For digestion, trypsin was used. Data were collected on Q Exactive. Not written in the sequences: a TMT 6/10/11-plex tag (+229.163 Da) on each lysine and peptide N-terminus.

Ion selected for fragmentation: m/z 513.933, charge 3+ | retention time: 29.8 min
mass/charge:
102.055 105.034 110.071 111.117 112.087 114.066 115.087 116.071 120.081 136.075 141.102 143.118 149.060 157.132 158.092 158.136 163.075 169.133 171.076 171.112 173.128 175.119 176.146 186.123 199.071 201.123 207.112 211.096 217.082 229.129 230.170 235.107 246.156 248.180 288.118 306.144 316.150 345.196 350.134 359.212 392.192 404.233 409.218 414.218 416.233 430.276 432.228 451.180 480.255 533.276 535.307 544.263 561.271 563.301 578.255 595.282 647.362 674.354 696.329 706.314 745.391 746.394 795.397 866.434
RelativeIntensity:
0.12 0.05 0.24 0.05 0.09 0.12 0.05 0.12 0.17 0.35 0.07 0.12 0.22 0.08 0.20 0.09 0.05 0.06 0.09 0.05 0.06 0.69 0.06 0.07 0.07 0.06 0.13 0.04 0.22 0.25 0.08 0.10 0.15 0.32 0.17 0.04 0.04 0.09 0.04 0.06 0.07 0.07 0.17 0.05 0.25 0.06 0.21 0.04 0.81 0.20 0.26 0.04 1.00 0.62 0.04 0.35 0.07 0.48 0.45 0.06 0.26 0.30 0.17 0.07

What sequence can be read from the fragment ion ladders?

Since the precursor at m/z 513.933 has charge 3+, its neutral mass is 1538.777 Da.

Reading the y ions from the C-terminus, with water plus a proton (19.018) as the start:
y1 175.119: +156.101 = R
y2 246.156: +71.037 = A
y3 409.218: +163.062 = Y
y4 480.255: +71.037 = A
y5 595.282: +115.027 = D
y6 696.329: +101.047 = T
y7 795.397: +99.068 = V
y8 866.434: +71.037 = A
Difference between MH+ and the last y ion: 673.35 = a stretch that the mass alone does not identify

b series from the N-terminal end, starting value H+ (1.007):
b1 345.196: +344.189 = D with the terminal +229.16
b2 432.228: +87.032 = S
b3 561.271: +129.043 = E
b4 674.354: +113.083 = L/I
b5 745.391: +71.037 = A

Result: DSELAVTDAYAR, 1538.778 Da (calculated). The ladders do not distinguish L from I.

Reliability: 99%
Matched peaks:
mz,ion
102.055,imm. E
112.087,imm. R-NH3
136.075,imm. Y
143.118,internal-AV-CO
158.092,y1-NH3+
171.112,internal-AV
173.128,internal-VT-CO
175.119,y1+
199.071,internal-SE-H2O
201.123,internal-VT
207.112,internal-AY-CO
217.082,internal-SE
229.129,y2-NH3+
230.170,intact tag
235.107,internal-AY
246.156,y2+
288.118,internal-TDA
306.144,internal-AYA
316.150,internal-VTD
345.196,b1+
350.134,internal-DAY
392.192,y3-NH3+
404.233,a2+
409.218,y3+
414.218,b2-H2O+
432.228,b2+
451.180,internal-TDAY
480.255,y4+
533.276,a3+
561.271,b3+
578.255,y5-NH3+
595.282,y5+
674.354,b4+
696.329,y6+
745.391,b5+
795.397,y7+
866.434,y8+